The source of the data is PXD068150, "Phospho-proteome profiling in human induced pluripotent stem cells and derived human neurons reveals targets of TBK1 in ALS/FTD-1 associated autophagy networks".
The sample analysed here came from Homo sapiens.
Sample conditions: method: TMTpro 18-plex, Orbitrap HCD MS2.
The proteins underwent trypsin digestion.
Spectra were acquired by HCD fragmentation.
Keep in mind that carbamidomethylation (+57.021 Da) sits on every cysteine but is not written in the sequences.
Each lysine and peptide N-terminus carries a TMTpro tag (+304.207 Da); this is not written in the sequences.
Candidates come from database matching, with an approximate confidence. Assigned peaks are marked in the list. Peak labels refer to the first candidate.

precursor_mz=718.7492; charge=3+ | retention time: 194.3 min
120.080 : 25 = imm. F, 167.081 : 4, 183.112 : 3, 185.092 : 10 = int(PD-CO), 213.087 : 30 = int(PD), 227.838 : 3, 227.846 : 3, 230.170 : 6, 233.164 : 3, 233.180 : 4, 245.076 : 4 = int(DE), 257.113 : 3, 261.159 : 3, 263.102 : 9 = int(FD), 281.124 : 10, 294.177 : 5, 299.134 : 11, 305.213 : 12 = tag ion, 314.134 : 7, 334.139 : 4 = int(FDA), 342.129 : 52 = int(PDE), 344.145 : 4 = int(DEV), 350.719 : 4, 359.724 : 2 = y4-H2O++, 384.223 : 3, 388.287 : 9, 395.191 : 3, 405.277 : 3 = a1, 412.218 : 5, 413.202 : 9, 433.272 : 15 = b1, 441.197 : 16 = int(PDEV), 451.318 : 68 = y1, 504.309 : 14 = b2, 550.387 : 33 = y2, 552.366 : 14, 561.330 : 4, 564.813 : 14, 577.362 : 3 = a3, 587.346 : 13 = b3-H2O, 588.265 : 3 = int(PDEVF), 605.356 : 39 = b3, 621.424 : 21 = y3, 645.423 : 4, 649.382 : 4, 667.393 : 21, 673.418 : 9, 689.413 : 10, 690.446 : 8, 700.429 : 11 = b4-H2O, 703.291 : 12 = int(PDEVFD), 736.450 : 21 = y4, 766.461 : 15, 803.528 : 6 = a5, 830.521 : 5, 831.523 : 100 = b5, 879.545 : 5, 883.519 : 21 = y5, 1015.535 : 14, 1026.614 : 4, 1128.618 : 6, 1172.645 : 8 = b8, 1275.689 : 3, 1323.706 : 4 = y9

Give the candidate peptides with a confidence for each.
{"QATLIPDEVFDAVK": "99%"}

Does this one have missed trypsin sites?
There are none.